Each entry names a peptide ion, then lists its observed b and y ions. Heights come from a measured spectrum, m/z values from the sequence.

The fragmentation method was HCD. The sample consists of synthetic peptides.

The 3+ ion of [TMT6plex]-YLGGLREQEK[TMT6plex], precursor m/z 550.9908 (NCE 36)
376.276 → 80 [y1]
393.234 → 60 [b1]
445.276 → 40 [b6^2]
505.318 → 60 [y2]
506.318 → 40 [b2]
563.339 → 20 [b3]
573.327 → 40 [y8^2]
573.827 → 40 [b8^2]
620.361 → 100 [b4]
629.869 → 80 [y9^2]
633.377 → 40 [y3]
638.348 → 20 [b9^2]
733.445 → 40 [b5]
762.419 → 60 [y4]

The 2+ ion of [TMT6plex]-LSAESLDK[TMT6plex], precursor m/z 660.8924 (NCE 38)
343.254 → 46 [b1]
376.276 → 100 [y1]
430.286 → 26 [b2]
491.303 → 19 [y2]
501.323 → 15 [b3]
604.387 → 10 [y3]
630.366 → 27 [b4]
691.419 → 22 [y4]
717.398 → 17 [b5]
820.461 → 8 [y5]
830.482 → 7 [b6]
891.498 → 8 [y6]
945.509 → 25 [b7]
978.531 → 22 [y7]

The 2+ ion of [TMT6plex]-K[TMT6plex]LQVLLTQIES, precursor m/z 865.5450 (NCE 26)
235.092 → 2 [y2]
348.177 → 5 [y3]
476.235 → 4 [y4]
520.865 → 19 [b5^2]
577.283 → 3 [y5]
577.407 → 34 [b6^2]
587.428 → 3 [b1]
627.931 → 32 [b7^2]
690.367 → 1 [y6]
691.960 → 100 [b8^2]
700.512 → 2 [b2]
748.502 → 69 [b9^2]
803.451 → 1 [y7]
813.024 → 62 [b10^2]
828.571 → 3 [b3]
927.639 → 5 [b4]
1040.723 → 6 [b5]
1153.807 → 8 [b6]
1254.855 → 4 [b7]
1382.914 → 2 [b8]

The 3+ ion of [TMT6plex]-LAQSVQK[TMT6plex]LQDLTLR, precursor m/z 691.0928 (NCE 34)
175.119 → 50 [y1]
343.254 → 25 [b1]
502.335 → 100 [y4]
607.387 → 25 [b7^2]
785.472 → 100 [b10^2]

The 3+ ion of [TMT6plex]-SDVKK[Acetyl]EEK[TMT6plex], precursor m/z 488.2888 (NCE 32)
330.200 → 4 [b4^2]
376.276 → 44 [y1]
402.737 → 16 [y4^2]
415.253 → 20 [b5^2]
479.774 → 7 [b6^2]
505.318 → 100 [y2]
634.361 → 81 [y3]
659.393 → 35 [b4]
804.466 → 25 [y4]
829.498 → 4 [b5]

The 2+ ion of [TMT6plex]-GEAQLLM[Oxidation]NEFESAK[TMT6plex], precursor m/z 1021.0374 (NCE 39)
287.192 → 16 [b1]
376.276 → 59 [y1]
416.234 → 56 [b2]
447.313 → 29 [y2]
487.271 → 39 [b3]
534.345 → 47 [y3]
615.330 → 100 [b4]
663.387 → 15 [y4]
728.414 → 60 [b5]
810.456 → 16 [y5]
841.498 → 32 [b6]
939.498 → 6 [y6]
1053.541 → 10 [y7]
1231.619 → 1 [b9]

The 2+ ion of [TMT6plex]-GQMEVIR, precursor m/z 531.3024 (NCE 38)
175.119 → 100 [y1]
287.192 → 6 [b1]
288.203 → 7 [y2]
387.271 → 22 [y3]
415.250 → 19 [b2]
516.314 → 6 [y4]
546.291 → 19 [b3]
647.354 → 14 [y5]
675.333 → 76 [b4]
774.402 → 58 [b5]
775.413 → 23 [y6]
887.486 → 22 [b6]

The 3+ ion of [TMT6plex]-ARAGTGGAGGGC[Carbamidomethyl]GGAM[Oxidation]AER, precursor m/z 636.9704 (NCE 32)
175.119 → 98 [y1]
229.158 → 11 [b2^2]
264.676 → 2 [b3^2]
293.187 → 4 [b4^2]
301.207 → 2 [b1]
304.162 → 12 [y2]
343.711 → 4 [b5^2]
372.222 → 7 [b6^2]
375.199 → 29 [y3]
400.732 → 16 [b7^2]
434.176 → 7 [y8^2]
436.251 → 22 [b8^2]
464.762 → 26 [b9^2]
493.272 → 31 [b10^2]
521.783 → 35 [b11^2]
593.271 → 9 [y5]
601.799 → 31 [b12^2]
630.309 → 32 [b13^2]
650.293 → 18 [y6]
658.820 → 100 [b14^2]
694.339 → 97 [b15^2]
707.314 → 39 [y7]
743.436 → 3 [b6]
767.856 → 18 [b16^2]
800.458 → 13 [b7]
867.345 → 9 [y8]
867.896 → 14 [b18^2]
871.495 → 11 [b8]
924.366 → 5 [y9]
928.516 → 9 [b9]
981.388 → 7 [y10]
985.538 → 7 [b10]
1038.409 → 12 [y11]
1042.559 → 15 [b11]